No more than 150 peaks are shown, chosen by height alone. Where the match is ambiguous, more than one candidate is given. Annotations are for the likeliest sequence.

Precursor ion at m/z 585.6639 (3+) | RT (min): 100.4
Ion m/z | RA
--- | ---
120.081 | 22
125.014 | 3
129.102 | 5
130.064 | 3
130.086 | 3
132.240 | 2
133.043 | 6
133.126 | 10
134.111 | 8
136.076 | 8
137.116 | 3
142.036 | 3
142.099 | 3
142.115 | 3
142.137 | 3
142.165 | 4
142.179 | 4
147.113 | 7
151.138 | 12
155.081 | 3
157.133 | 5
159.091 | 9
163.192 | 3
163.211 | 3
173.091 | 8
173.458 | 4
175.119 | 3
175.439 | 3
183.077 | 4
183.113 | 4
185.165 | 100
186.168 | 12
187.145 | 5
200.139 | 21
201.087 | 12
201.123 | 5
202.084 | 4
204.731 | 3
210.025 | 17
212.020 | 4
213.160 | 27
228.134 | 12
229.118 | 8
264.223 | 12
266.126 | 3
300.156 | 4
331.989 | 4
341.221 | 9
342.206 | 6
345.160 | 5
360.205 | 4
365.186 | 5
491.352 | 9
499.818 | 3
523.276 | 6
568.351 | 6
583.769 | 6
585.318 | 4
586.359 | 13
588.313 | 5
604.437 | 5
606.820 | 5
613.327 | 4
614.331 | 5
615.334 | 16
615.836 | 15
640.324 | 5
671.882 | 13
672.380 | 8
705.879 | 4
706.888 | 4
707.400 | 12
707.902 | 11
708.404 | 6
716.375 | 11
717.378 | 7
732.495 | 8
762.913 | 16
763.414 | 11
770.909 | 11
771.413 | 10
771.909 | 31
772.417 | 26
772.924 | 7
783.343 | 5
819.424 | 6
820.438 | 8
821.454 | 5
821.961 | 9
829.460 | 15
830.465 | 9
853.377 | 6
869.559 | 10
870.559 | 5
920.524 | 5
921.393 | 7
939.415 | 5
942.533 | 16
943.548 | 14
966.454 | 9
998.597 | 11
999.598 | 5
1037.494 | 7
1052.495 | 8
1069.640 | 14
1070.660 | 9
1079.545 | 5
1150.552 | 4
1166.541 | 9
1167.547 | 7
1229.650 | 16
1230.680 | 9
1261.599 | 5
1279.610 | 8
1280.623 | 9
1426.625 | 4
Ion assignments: 151.138 y1 +K[Label:2H(4)], 264.223 y2 +I, 491.352 y4 +NL, 604.437 y5 +I, 732.495 y6 +Q, 869.559 y7 +H, 998.597 y8 +E, 1069.640 y9 +A, 1229.650 y10 +C[Carbamidomethyl], 615.334 y10²⁺, 671.882 y11²⁺ +L, 707.400 y12²⁺ +A, 771.909 y13²⁺ +E, 821.454 y14²⁺ +V, 213.160 b2 +LV, 342.206 b3 +E, 133.126 y1-H2O, 134.111 y1-NH3, 606.820 y10-NH3²⁺, 762.913 y13-H2O²⁺, 185.165 a2, 300.156 internal VEA, 341.221 internal INL, 345.160 internal ALC[Carbamidomethyl], 133.043 imm(C(cam)), 186.168 a2 M+1, 615.836 y10²⁺ M+1, 672.380 y11²⁺ M+1, 707.902 y12²⁺ M+1, 708.404 y12²⁺ M+2, 763.414 y13-H2O²⁺ M+1, 772.417 y13²⁺ M+1, 772.924 y13²⁺ M+2, 821.961 y14²⁺ M+1, 870.559 y7 M+1, 999.598 y8 M+1
Sequence: LVEALC[Carbamidomethyl]AEHQINLIK[Label:2H(4)]
Estimated probability: 0.99
Mods: carbamidomethylation on C6 and a SILAC label on K15 | Calculated monoisotopic mass: 1753.9698 Da | Error: +0.0 ppm | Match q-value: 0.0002 | Precursor neutral mass: 1753.970 Da | Residues the ladder does not order: N12-L13

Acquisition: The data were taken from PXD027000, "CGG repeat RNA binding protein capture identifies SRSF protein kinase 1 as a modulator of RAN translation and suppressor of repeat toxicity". Sample organism: Homo sapiens. Recorded for this sample: strain: HEK293T; material: cells; extract: FLAG pull-down of PP7-tagged RNA. Protein digestion was performed with trypsin. Instrument: Orbitrap Fusion (fragmentation by HCD).